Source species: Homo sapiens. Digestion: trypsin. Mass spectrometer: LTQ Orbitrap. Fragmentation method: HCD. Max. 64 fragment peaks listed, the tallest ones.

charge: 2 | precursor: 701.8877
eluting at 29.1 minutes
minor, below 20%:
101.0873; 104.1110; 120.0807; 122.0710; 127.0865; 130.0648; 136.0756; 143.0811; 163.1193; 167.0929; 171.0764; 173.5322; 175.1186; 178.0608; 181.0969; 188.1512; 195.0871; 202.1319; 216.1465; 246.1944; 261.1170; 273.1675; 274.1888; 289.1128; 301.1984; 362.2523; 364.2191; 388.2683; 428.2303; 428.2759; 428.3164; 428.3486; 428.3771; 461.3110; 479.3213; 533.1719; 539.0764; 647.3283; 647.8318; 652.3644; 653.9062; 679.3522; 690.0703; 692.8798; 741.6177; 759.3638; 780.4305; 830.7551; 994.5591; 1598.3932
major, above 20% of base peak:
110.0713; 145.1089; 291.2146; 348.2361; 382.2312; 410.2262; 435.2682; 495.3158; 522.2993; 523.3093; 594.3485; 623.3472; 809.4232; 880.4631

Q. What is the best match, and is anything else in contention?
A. [iTRAQ4plex]-AGHIAWTSSGK[iTRAQ4plex]
Est. probability: 0.99

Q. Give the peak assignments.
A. immonium H = 110.0713; intact tag = 145.1089; int GH-CO = 167.0929; a(1) = 188.1512; int GH = 195.0871; b(1) = 216.1465; b(2) = 273.1675; y(1)-NH3 = 274.1888; y(1) = 291.2146; y(2) = 348.2361; a(3) = 382.2312; b(3) = 410.2262; y(3) = 435.2682; a(4) = 495.3158; y(4) = 522.2993; b(4) = 523.3093; b(5) = 594.3485; y(5) = 623.3472; p-H2O++ = 692.8798; b(6) = 780.4305; y(6) = 809.4232; y(7) = 880.4631

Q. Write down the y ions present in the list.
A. y1, y2, y3, y4, y5, y6 and y7.